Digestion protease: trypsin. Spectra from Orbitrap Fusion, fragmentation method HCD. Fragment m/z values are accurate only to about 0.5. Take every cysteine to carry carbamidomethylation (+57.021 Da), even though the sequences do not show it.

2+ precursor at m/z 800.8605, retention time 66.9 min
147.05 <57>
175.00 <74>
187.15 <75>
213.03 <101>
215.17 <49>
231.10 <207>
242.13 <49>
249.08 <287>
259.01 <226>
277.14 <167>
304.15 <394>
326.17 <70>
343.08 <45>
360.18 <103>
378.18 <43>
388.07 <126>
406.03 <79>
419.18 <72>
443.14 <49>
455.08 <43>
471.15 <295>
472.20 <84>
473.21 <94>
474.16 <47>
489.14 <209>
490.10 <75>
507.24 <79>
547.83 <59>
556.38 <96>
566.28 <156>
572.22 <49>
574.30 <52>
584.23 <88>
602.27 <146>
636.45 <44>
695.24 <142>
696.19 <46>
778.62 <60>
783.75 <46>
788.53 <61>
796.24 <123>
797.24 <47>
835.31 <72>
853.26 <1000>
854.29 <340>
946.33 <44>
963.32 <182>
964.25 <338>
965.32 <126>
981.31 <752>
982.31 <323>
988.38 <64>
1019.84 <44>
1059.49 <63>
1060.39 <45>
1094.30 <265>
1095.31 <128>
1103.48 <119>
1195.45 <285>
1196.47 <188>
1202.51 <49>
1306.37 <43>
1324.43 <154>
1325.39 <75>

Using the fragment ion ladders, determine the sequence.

Precursor m/z 800.8605, charge 2+, neutral mass 1599.706 Da.

Starting from water plus a proton (19.018), the y series reads from the C-terminus:
y1 175.00: +155.98 = R
y2 304.15: +129.15 = E
y3 419.18: +115.03 = D
y4 566.28: +147.10 = F
y5 695.24: +128.96 = E
y6 796.24: +101.00 = T
y7 853.26: +57.02 = G
y8 981.31: +128.05 = K/Q
y9 1094.30: +112.99 = L/I
y10 1195.45: +101.15 = T
y11 1324.43: +128.98 = E
Gap from the last y ion to MH+: 276.28 = maybe E + F, or E + M(+15.99), or L/I + Y; order not shown

The b series goes from the N-terminus, and its starting value is a proton (1.007):
b2 277.14: +276.13 = maybe E + F, or E + M(+15.99), or L/I + Y; order not shown
b3 406.03: +128.89 = E
b4 507.24: +101.21 = T

The steps fix (276.13 Da)ETL(K/Q)GTEFDER, where a mass stands for residues that they leave open. Read L as L or I.

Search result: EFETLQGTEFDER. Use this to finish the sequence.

- EF: calculated 276.111, observed 276.13
Peptide mass: 1599.705 Da (calculated).

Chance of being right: 99%
Peak identities: 853.26 y7 | 981.31 y8 | 304.15 y2 | 854.29 y7 13C | 964.25 y8-NH3 | 982.31 y8 13C | 249.08 a2 | 1195.45 y10 | 1094.30 y9 | 259.01 b2-H2O | 489.14 b4-H2O | 1196.47 y10 13C | 963.32 y8-H2O | 277.14 b2 | 566.28 y4 | 1324.43 y11 | 602.27 b5-H2O | 695.24 y5 | 1095.31 y9 13C | 388.07 b3-H2O | 965.32 y8-NH3 13C | 796.24 y6 | 406.03 b3 | 507.24 b4 | 490.10 b4-H2O 13C | 1325.39 y11 13C | 175.00 y1 | 835.31 y7-H2O | 419.18 y3 | 547.83 y9^2+ | 797.24 y6 13C | 696.19 y5 13C | 378.18 a3 | 1306.37 y11-H2O